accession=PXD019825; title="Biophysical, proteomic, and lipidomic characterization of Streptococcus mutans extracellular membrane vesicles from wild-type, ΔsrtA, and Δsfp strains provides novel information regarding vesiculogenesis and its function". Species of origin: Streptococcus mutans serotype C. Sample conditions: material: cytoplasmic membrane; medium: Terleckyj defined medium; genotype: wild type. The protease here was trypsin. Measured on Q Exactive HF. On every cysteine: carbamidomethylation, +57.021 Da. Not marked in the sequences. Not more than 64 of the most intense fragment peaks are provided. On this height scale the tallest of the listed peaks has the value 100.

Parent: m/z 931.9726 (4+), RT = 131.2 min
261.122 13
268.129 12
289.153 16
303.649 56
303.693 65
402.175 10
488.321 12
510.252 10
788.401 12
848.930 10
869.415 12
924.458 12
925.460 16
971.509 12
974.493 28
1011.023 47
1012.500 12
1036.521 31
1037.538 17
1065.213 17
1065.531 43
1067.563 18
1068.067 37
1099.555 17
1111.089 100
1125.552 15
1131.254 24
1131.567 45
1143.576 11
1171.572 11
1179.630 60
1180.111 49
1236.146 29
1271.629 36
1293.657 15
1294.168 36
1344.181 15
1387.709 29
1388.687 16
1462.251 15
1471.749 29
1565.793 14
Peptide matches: {"GIYPTSANFSTDLHSLGQFIQEGNRNLFETVIR": "high"}
Modified residues: none; Precursor error: -0.9 ppm; Backbone bonds with an ion: 14 of 32; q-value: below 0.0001; Observed mass: 3723.861 Da; Residues whose order the peaks leave open: G1-Y3, P4-T5, S6-A7, G17-I20, Q21-E29, T30-R33
What each peak is: y19 2+ = 1111.09, y20 2+ = 1179.63, y17 2+ = 1011.02, y18 2+ M+1 = 1068.07, y22 2+ M+1 = 1294.17, y21 2+ = 1236.15, y24 2+ = 1387.71, y25 3+ = 974.49, y30 3+ = 1131.25, y18 2+ = 1067.56, y28 3+ = 1065.21, y24 3+ = 925.46, y23 2+ = 1344.18, y22 2+ = 1293.66, y13 2+ = 788.40, y4 = 488.32, y26 3+ = 1012.50